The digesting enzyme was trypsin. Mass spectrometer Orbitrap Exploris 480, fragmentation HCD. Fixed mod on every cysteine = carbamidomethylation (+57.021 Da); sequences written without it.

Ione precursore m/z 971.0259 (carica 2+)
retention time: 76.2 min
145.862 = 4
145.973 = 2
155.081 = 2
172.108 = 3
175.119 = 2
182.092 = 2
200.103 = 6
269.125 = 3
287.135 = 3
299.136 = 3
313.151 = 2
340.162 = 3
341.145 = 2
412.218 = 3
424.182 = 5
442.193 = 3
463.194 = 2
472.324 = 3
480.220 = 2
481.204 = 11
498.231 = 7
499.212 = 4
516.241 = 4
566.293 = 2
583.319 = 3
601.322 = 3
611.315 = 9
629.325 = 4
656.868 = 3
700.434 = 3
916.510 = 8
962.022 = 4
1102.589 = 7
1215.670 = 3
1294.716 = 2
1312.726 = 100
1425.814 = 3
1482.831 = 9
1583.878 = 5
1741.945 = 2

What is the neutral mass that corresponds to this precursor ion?
Mass (neutral) 1940.037 Da, computed as (m/z − 1.00728) × 2.

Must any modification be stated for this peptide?
The answer is no.

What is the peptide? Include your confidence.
{"QASATGIPLWSEVELALR": "99%"}

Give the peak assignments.
y1 175.119 | y4 472.324 | y6 700.434 | y8 916.510 | y9 1102.589 | y10 1215.670 | y11 1312.726 | y11(2+) 656.868 | y12 1425.814 | y13 1482.831 | y14 1583.878 | y16 1741.945 | b2 200.103 | b3 287.135 | b6 516.241 | b7 629.325 | y11-H2O 1294.716 | b2-H2O 182.092 | b3-H2O 269.125 | b4-H2O 340.162 | b4-NH3 341.145 | b5-NH3 442.193 | b6-H2O 498.231 | b6-NH3 499.212 | b7-H2O 611.315 | a2 172.108 | p-H2O(2+) 962.022